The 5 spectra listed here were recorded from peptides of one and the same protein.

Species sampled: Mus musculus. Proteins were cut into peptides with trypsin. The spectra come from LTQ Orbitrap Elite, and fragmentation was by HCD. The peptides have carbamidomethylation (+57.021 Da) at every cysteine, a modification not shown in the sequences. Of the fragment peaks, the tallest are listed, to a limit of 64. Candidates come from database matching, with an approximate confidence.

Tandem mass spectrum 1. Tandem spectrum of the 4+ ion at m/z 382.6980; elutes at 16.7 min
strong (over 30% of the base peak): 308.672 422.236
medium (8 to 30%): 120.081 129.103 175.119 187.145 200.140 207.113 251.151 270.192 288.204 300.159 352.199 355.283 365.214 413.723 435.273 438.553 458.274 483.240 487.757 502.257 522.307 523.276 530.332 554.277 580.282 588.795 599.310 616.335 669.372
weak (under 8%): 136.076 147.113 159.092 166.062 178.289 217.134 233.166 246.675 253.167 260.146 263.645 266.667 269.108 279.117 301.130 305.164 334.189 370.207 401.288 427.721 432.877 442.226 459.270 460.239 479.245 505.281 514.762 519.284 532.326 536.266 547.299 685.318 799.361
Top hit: TLHMAMNLPGMRR (99%)
Ion assignments: 175.119 = y1, 187.145 = a2, 251.151 = int LH, 260.146 = y4(2+), 269.108 = int HM, 300.159 = y5-NH3(2+), 308.672 = y5(2+), 334.189 = b3-H2O, 352.199 = b3, 365.214 = y6(2+), 413.723 = y7-NH3(2+), 422.236 = y7(2+), 438.553 = y11(3+), 442.226 = int PGMR, 479.245 = y8-NH3(2+), 483.240 = b4, 487.757 = y8(2+), 502.257 = y4-NH3, 514.762 = y9-NH3(2+), 519.284 = y4, 523.276 = y9(2+), 536.266 = b5-H2O, 554.277 = b5, 580.282 = y10-NH3(2+), 588.795 = y10(2+), 599.310 = y5-NH3, 616.335 = y5, 685.318 = b6, 799.361 = b7

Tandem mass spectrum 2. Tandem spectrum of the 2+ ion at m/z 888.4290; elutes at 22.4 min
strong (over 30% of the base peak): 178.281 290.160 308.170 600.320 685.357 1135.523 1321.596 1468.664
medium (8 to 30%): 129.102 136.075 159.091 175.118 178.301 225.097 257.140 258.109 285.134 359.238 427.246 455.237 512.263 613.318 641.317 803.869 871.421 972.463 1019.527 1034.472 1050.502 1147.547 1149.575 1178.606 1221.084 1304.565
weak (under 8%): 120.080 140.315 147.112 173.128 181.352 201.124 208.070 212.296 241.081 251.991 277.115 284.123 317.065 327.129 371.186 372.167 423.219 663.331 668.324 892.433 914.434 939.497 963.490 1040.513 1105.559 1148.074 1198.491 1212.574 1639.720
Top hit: GLHFWYTGEPNDALR (99%)
Ion assignments: 120.080 = immonium F, 136.075 = immonium Y, 159.091 = immonium W, 175.118 = y1, 257.140 = int HF-CO, 284.123 = int GEP, 285.134 = int HF, 290.160 = b3-H2O, 308.170 = b3, 327.129 = int PND, 359.238 = y3, 455.237 = b4, 613.318 = a5, 641.317 = b5, 668.324 = y6-NH3, 685.357 = y6, 871.421 = y8, 972.463 = y9, 1135.523 = y10, 1321.596 = y11, 1468.664 = y12

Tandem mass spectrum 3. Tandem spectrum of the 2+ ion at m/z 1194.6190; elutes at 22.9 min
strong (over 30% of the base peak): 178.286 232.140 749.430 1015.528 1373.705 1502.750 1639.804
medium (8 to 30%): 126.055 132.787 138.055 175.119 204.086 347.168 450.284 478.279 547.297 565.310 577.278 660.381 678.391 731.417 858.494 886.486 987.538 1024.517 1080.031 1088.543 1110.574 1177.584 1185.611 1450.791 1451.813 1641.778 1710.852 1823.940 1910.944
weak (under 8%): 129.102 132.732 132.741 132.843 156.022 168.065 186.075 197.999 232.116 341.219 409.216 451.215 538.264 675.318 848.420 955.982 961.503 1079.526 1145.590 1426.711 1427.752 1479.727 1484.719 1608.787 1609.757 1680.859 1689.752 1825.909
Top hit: VLQHSLAHEPVSELSALMVDGR (99%)
Ion assignments: 175.119 = y1, 232.140 = y2, 341.219 = b3, 347.168 = y3, 409.216 = int HSLA, 450.284 = a4, 478.279 = b4, 547.297 = b5-H2O, 565.310 = b5, 577.278 = y5, 660.381 = b6-H2O, 678.391 = b6, 731.417 = b7-H2O, 749.430 = b7, 848.420 = y8, 858.494 = a8, 886.486 = b8, 955.982 = y18(2+), 961.503 = y9, 987.538 = a9, 1015.528 = b9, 1024.517 = y19(2+), 1079.526 = y20-H2O(2+), 1080.031 = y20-NH3(2+), 1088.543 = y20(2+), 1177.584 = y11, 1185.611 = prec-H2O(2+), 1373.705 = y13, 1484.719 = y14-H2O, 1502.750 = y14, 1639.804 = y15, 1680.859 = b16-H2O, 1710.852 = y16, 1823.940 = y17, 1910.944 = y18

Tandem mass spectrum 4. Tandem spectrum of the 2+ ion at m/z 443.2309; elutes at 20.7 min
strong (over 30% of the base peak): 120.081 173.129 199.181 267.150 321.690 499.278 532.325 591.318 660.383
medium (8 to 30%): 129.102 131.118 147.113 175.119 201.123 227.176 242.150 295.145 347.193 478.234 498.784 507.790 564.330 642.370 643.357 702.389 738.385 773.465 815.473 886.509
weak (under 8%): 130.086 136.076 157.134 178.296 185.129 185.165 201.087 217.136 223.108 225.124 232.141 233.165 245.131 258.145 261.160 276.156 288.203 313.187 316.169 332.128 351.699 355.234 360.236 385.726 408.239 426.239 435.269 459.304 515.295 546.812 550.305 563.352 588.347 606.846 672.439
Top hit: FFLMAEK (99%)
Ion assignments: 120.081 = immonium F, 129.102 = y1-H2O, 130.086 = y1-NH3, 147.113 = y1, 258.145 = y2-H2O, 267.150 = a2, 276.156 = y2, 295.145 = b2, 316.169 = int LMA, 332.128 = int MAE, 347.193 = y3, 478.234 = y4, 591.318 = y5, 738.385 = y6

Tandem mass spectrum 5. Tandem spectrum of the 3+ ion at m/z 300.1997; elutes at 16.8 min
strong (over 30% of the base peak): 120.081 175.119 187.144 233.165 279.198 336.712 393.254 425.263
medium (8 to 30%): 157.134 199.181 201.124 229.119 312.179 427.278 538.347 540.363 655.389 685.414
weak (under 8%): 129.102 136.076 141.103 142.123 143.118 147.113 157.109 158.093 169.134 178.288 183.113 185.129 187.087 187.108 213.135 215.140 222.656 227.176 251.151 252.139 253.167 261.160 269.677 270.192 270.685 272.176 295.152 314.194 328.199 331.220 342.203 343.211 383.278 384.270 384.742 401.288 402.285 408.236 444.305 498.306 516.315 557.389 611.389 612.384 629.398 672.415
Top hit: LIDLLRR (99%)
Ion assignments: 157.109 = y1-H2O, 158.093 = y1-NH3, 175.119 = y1, 199.181 = a2, 201.124 = int ID-CO, 222.656 = y3(2+), 227.176 = b2, 229.119 = int ID, 270.192 = int LR, 270.685 = y4-NH3(2+), 279.198 = y4(2+), 314.194 = y2-NH3, 328.199 = y5-NH3(2+), 331.220 = y2, 336.712 = y5(2+), 342.203 = b3, 383.278 = int LLR, 384.742 = y6-NH3(2+), 393.254 = y6(2+), 427.278 = y3-NH3, 444.305 = y3, 498.306 = int DLLR, 540.363 = y4-NH3, 557.389 = y4, 655.389 = y5-NH3, 672.415 = y5

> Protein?
Tetratricopeptide repeat protein 21B (Ttc21b, Q0HA38).

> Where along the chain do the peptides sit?
TLHMAMNLPGMRR (585-597), VLQHSLAHEPVSELSALMVDGR (810-831), LIDLLRR (991-997), FFLMAEK (1007-1013), GLHFWYTGEPNDALR (1029-1043).

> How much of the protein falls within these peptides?
They account for 64 of the protein's 1315 residues (5%).